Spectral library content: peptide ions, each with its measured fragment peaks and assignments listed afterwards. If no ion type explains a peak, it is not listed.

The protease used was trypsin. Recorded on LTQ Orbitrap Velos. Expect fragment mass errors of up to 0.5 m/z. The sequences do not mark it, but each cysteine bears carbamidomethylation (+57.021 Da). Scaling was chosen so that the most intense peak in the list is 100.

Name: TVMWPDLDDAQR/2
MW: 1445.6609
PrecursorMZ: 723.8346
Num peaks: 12
332.2 6 b3
490.3 11 a4
518.3 22 b4
519.3 4 b4 isotope
558.4 17 y9(2+)
604.3 5 y5
624.0 27 y10(2+)
832.4 4 y7
929.4 100 y8
930.4 35 y8 isotope
1115.5 12 y9
1246.5 6 y10
Confidence in the match: 99%

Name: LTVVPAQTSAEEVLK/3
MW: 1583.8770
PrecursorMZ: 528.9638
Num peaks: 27
187.1 6 a2
215.1 20 b2
341.2 5 y3-18
355.3 13 b7(2+)
388.3 6 y7(2+)
405.8 13 b8(2+)
413.3 23 b4
414.3 7 b4 isotope
438.8 11 y8(2+)
440.1 21 b9-18(2+)
475.9 17 b10-18(2+)
510.3 12 b5
577.9 45 y11-18(2+)
586.9 38 y11(2+)
617.3 20 y5
618.3 7 y5 isotope
627.5 28 y12-18(2+)
663.6 14 b13(2+)
677.0 100 y13-18(2+)
685.7 13 y13(2+)
688.3 25 y6
689.4 10 y6 isotope
709.4 8 b7
775.3 15 y7
776.4 5 y7 isotope
876.4 18 y8
877.4 5 y8 isotope
Confidence in the match: 99%